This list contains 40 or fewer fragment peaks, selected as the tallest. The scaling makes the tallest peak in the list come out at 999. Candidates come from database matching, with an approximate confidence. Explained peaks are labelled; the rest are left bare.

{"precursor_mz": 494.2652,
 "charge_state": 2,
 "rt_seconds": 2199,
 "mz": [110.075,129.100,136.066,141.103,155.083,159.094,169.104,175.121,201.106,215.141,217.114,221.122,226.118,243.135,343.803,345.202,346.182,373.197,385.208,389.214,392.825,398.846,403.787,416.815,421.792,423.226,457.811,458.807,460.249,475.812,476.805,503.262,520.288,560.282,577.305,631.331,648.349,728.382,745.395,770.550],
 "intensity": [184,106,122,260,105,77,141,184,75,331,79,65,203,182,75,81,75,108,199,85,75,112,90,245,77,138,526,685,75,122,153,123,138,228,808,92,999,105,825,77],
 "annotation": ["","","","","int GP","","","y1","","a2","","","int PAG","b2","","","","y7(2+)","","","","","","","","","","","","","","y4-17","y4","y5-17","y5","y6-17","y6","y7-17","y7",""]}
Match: IEPAGPFTR
Certainty: 99%
Close rivals: none found
Formula: C45H70N12O13 | Mass error: -2.7 ppm | Intensity explained: 53% | Source protein: Thiamine biosynthesis multifunctional protein ThiED (theD, Q8NQH1)

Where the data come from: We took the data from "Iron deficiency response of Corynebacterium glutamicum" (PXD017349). The biological material was derived from Corynebacterium glutamicum ATCC 13032. Recorded for this sample: strain: ATCC 13032; genotype: wild type; material: cells; medium: glucose minimal medium; time: late exponential phase; treatment: regular iron; dose: 36 µM iron. The peptides come from proteins digested with trypsin. The spectra were recorded on TripleTOF 6600.